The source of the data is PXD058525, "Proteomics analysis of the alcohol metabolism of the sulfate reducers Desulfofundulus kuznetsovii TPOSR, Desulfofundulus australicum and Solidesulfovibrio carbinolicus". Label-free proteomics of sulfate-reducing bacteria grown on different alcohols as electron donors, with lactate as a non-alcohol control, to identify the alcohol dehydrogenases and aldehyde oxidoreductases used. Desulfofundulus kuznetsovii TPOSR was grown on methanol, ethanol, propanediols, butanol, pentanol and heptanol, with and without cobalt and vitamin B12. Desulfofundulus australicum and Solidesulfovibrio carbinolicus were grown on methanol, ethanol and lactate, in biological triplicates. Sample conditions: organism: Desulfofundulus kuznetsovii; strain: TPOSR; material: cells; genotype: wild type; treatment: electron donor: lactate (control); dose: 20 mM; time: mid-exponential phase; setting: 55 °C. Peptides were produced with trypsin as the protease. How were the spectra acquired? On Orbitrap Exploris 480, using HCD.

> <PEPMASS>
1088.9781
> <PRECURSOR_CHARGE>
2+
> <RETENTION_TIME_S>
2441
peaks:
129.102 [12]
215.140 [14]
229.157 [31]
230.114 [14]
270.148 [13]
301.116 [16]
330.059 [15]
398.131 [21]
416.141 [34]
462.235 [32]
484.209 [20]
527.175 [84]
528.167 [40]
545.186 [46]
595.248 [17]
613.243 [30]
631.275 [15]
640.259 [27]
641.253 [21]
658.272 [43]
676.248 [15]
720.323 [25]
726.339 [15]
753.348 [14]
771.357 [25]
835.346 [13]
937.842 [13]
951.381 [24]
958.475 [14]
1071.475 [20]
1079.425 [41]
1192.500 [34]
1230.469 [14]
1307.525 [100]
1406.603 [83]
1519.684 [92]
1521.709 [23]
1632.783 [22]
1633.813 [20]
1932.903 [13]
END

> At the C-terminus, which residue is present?
Lysine, symbol K.

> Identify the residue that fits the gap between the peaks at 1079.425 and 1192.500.
The peaks are 113.075 apart, matching leucine or isoleucine (L/I) with residue mass 113.084.

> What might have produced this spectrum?
EDGNEILVDIEDDEEWEK, very high, 99%

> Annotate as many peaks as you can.
y(1)-18 (129.102); int GNE (301.116); b(4)-18 (398.131); b(4) (416.141); y(3) (462.235); b(5)-18 (527.175); b(5)-17 (528.167); b(5) (545.186); b(6)-18 (640.259); b(6)-17 (641.253); b(6) (658.272); y(5) (720.323); b(7)-18 (753.348); b(7) (771.357); y(6) (835.346); y(8) (1079.425); y(9) (1192.500); y(10) (1307.525); y(11) (1406.603); y(12) (1519.684); y(13) (1632.783); y(16) (1932.903)

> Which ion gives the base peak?
The m/z 1307.525 peak is y(10), meaning the last 10 residues (DIEDDEEWEK), charge 1+.

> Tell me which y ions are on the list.
y3, y5, y6, y8, y9, y10, y11, y12, y13 and y16.

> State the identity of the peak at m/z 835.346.
The ion observed at m/z 835.346 is y(6). It represents the last 6 residues (DEEWEK), charge 1+.